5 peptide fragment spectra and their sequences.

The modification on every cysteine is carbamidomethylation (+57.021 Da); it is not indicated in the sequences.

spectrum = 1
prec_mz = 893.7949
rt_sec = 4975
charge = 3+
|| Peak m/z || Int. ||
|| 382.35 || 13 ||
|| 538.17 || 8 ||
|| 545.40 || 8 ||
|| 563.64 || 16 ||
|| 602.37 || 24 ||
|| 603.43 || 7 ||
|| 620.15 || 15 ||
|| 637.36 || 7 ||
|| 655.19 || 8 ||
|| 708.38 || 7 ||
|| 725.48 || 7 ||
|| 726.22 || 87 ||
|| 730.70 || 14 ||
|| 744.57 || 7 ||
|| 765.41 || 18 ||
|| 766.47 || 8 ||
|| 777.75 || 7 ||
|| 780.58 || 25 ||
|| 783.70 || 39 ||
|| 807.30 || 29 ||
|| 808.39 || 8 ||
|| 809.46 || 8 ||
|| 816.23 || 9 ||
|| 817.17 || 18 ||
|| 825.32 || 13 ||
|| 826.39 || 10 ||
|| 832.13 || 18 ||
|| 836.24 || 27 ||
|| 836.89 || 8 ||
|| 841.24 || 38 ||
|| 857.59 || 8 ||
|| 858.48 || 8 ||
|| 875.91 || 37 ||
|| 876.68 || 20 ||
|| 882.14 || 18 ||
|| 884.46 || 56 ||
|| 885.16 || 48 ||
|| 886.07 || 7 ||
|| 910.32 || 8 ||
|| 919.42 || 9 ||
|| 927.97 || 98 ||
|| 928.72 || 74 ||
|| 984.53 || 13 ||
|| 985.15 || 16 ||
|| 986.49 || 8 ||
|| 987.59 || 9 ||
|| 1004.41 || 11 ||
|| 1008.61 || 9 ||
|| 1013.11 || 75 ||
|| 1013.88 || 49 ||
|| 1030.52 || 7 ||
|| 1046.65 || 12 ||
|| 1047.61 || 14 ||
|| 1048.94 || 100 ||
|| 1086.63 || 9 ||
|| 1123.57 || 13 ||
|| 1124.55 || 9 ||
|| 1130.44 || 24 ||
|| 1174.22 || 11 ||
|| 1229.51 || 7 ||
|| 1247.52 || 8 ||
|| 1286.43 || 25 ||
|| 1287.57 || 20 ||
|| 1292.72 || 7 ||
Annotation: 382.35 y7++ | 563.64 y11++ | 620.15 y12++ | 637.36 b6-H2O | 726.22 y14++ | 777.75 b15++ | 783.70 y15++ | 825.32 b8 | 832.13 y16-H2O++ or y24+++ | 841.24 y16++ | 884.46 y17++ | 927.97 y18++ | 984.53 y19++ | 1008.61 b20++ | 1013.11 y20++ | 1048.94 y21++ | 1130.44 y22++ | 1229.51 b12 | 1247.52 y24++
Possible identities:
1) VSFSYAGLSSDDPDLGPAHVVTVIAR[Label:13C(6)] - 0.99

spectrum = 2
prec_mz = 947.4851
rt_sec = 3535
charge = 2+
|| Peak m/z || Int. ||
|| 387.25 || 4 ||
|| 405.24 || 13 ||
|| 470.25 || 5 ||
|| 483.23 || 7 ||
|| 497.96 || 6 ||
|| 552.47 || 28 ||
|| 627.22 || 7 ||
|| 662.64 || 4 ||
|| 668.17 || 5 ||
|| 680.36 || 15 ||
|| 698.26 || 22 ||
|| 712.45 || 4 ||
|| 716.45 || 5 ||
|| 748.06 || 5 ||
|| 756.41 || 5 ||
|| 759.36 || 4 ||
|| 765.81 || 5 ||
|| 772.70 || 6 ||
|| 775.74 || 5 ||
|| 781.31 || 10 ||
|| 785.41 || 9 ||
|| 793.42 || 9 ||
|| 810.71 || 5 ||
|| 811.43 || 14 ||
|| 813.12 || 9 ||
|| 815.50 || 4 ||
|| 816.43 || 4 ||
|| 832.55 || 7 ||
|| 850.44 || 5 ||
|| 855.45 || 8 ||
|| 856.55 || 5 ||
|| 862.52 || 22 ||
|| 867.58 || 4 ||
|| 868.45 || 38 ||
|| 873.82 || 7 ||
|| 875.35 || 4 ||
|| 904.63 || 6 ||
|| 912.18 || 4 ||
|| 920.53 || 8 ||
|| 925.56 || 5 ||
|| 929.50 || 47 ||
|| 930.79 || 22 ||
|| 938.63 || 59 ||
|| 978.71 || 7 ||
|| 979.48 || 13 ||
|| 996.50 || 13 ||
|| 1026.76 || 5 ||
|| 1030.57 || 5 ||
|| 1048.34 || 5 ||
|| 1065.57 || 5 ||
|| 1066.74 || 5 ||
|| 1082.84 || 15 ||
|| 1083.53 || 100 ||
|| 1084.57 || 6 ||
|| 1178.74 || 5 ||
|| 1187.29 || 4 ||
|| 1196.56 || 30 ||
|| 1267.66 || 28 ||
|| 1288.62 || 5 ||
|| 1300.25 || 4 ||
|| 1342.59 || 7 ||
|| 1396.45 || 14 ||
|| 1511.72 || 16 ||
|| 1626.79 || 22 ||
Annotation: 387.25 y3-H2O | 405.24 y3 | 470.25 a5 | 552.47 y4 | 627.22 b6 | 680.36 y5 or b7-H2O | 698.26 b7 | 756.41 y13++ | 781.31 y6 | 793.42 b8-H2O | 811.43 b8 | 813.12 y14++ | 850.44 y7-H2O | 862.52 y15++ or b16-H2O++ | 868.45 y7 | 912.18 y16++ | 938.63 precursor-H2O++ | 979.48 y8-NH3 | 996.50 y8 | 1065.57 y9-H2O | 1083.53 y9 | 1084.57 y9 M+1 | 1178.74 y10-H2O | 1196.56 y10 | 1267.66 y11 | 1342.59 b13 | 1511.72 y13 | 1626.79 b15
Possible identities:
1) AVVLDEAISQSTQFHDK[Label:13C(6)] - 0.99

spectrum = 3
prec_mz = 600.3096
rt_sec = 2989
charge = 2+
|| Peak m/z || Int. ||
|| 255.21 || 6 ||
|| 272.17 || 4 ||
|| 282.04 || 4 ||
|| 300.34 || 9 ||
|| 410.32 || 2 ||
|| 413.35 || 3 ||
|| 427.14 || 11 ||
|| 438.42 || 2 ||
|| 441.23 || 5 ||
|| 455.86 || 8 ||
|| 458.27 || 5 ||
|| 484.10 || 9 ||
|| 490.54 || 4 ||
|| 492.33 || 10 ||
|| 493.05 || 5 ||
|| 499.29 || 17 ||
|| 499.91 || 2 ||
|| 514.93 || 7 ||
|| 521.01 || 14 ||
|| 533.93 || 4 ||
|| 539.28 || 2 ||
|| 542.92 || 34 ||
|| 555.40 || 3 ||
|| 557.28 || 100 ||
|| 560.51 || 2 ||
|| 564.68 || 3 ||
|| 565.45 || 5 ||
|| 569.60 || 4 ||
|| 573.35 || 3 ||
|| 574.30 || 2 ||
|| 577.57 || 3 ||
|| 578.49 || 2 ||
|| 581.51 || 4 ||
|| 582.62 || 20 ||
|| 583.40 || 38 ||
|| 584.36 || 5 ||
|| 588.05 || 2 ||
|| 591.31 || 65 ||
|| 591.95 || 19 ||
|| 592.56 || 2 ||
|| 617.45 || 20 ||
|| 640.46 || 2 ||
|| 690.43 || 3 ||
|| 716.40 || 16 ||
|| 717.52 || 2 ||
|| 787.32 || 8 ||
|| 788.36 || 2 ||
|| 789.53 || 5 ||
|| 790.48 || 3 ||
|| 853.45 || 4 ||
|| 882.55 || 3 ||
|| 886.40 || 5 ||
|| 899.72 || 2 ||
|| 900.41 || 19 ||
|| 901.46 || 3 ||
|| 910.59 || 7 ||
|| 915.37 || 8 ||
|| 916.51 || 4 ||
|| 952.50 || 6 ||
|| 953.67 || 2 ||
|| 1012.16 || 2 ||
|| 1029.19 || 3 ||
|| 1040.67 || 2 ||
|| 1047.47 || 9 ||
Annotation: 272.17 b3-H2O | 300.34 y2 | 413.35 y3 | 427.14 y7++ | 455.86 y8++ | 484.10 b5 | 499.29 y9++ | 542.92 y10++ | 560.51 y4 | 583.40 b6 | 584.36 b6 M+1 | 591.31 precursor-H2O++ | 617.45 y5 | 716.40 y6 | 717.52 y6 M+1 | 787.32 b8 | 788.36 b8 M+1 | 853.45 y7 | 882.55 b9-H2O | 900.41 b9 | 901.46 b9 M+1 | 910.59 y8 | 1047.47 b10
Possible identities:
1) DSSGHVGFIFK[Label:13C(6)] - 0.99

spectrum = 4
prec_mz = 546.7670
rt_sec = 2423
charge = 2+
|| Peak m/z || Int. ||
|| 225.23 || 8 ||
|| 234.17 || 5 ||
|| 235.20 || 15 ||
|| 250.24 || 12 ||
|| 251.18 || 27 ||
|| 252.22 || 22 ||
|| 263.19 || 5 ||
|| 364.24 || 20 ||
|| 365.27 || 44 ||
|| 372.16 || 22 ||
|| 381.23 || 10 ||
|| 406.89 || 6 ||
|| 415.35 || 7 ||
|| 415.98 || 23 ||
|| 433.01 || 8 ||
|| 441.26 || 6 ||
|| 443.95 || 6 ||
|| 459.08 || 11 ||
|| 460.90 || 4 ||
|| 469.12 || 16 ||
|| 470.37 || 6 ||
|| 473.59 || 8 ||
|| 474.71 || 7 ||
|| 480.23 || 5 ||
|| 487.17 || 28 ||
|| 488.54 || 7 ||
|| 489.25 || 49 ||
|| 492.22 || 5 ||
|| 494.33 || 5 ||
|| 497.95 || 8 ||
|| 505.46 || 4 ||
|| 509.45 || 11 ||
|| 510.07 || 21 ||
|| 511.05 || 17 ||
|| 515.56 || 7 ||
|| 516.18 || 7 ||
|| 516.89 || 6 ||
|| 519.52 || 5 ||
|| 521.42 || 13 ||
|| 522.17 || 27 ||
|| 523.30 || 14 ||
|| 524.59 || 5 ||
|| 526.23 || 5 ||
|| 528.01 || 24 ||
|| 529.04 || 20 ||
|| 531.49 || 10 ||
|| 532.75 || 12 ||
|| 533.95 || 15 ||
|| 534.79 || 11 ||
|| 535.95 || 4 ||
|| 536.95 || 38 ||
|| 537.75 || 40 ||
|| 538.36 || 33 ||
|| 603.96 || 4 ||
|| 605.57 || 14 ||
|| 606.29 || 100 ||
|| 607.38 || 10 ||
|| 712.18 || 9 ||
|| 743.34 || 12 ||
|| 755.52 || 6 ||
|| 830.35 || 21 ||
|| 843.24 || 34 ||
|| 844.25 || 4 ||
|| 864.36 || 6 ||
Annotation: 250.24 y2 | 263.19 b2 | 364.24 y3-NH3 | 372.16 y6++ | 381.23 y3 | 469.12 b4-H2O | 487.17 b4 | 489.25 y8++ | 492.22 y4-NH3 | 509.45 y4 | 537.75 precursor-H2O++ | 606.29 y5 | 607.38 y5 M+1 | 712.18 b6 | 743.34 y6 | 830.35 y7 | 843.24 b7 | 844.25 b7 M+1
Possible identities:
1) DFSHPQMPK[Label:13C(6)] - 0.99

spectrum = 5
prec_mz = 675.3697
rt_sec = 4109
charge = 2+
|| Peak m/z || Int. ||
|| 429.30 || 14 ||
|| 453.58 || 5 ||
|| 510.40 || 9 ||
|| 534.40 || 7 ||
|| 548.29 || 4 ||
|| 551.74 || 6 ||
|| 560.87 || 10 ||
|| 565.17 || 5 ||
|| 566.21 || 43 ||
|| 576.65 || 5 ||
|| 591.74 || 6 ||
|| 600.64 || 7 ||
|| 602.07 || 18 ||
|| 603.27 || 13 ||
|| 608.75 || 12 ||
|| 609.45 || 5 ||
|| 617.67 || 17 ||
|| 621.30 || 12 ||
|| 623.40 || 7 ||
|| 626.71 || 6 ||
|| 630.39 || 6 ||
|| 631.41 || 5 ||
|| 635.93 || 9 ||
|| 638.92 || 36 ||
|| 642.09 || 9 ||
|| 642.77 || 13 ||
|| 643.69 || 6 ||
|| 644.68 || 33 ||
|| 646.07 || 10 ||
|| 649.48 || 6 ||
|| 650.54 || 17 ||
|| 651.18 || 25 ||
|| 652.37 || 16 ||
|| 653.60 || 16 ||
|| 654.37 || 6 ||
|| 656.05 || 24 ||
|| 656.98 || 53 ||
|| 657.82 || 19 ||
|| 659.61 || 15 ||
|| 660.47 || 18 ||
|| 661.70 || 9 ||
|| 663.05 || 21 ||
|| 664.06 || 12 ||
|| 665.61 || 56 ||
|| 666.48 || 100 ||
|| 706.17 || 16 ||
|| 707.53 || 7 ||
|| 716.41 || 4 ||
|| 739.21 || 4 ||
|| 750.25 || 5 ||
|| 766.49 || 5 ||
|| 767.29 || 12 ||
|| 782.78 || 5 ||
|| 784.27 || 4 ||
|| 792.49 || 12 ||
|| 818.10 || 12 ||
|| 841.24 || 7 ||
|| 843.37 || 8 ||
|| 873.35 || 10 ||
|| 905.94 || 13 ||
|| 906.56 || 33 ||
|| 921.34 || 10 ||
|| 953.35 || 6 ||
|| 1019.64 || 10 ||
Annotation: 429.30 y3 | 510.40 y8++ | 548.29 y4-H2O | 560.87 y9++ | 566.21 y4 | 666.48 precursor-H2O++ | 766.49 b7-H2O | 792.49 y6 | 906.56 y7 | 921.34 b8 | 1019.64 y8
Possible identities:
1) DNTINLIHTFR[Label:13C(6)] - 0.99

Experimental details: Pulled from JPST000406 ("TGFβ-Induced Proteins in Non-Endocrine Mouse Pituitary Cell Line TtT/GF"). The biological source of the sample is Mus musculus. Peptides were produced with trypsin as the protease. These spectra were measured on LTQ Orbitrap. MS2 resolution: low (0.5 m/z tolerance).